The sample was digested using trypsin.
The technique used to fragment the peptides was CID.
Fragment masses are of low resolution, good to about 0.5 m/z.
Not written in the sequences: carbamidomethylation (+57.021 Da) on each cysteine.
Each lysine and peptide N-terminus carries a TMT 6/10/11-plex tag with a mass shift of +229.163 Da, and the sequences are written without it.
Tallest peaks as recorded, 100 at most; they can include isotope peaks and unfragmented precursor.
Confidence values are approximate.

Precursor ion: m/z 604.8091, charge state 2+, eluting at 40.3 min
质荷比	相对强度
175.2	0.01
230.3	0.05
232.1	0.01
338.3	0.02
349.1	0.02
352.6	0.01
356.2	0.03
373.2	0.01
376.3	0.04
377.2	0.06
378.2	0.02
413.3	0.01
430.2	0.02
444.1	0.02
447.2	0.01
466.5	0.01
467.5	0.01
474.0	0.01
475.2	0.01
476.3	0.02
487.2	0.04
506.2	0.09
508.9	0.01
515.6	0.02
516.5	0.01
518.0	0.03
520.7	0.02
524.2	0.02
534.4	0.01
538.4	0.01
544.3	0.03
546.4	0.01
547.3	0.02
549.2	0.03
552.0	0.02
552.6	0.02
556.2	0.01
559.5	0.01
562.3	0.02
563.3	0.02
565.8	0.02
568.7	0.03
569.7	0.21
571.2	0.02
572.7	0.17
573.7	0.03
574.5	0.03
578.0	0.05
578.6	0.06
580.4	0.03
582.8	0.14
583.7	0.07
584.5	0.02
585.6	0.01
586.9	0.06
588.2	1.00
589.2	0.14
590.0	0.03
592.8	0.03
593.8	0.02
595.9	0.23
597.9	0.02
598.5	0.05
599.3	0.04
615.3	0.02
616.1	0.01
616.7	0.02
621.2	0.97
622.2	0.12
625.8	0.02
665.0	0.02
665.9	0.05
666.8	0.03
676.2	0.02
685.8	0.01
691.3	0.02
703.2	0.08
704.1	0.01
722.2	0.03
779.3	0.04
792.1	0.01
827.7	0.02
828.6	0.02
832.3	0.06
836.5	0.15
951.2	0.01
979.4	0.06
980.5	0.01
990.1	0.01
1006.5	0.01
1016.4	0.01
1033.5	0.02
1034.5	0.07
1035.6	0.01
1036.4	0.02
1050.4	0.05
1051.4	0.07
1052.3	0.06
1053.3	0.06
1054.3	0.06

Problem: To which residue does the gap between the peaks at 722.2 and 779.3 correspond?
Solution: The gap equals 57.1 and corresponds to glycine (G), which has a residue mass of 57.0.

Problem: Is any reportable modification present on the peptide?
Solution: The answer is no.

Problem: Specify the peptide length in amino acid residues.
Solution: The peptide has 9 residues.

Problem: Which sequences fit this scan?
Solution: FEDTGGPTR
Est. probability: 99%
Other candidates: none

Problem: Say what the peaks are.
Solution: 356.2 is y3-NH3 | 377.2 is b1 | 378.2 is b1 13C | 487.2 is y5 | 506.2 is b2 | 588.2 is y6 | 589.2 is y6 13C | 595.9 is parent-H2O++ | 621.2 is b3 | 622.2 is b3 13C | 703.2 is y7 | 704.1 is y7 13C | 722.2 is b4 | 779.3 is b5 | 832.3 is y8 | 836.5 is b6 | 1034.5 is b8 | 1035.6 is b8 13C

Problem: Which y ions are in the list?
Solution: y5, y6, y7 and y8.

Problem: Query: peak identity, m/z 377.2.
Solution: Peak m/z 377.2 -> b1: the first residue (F), charge 1+.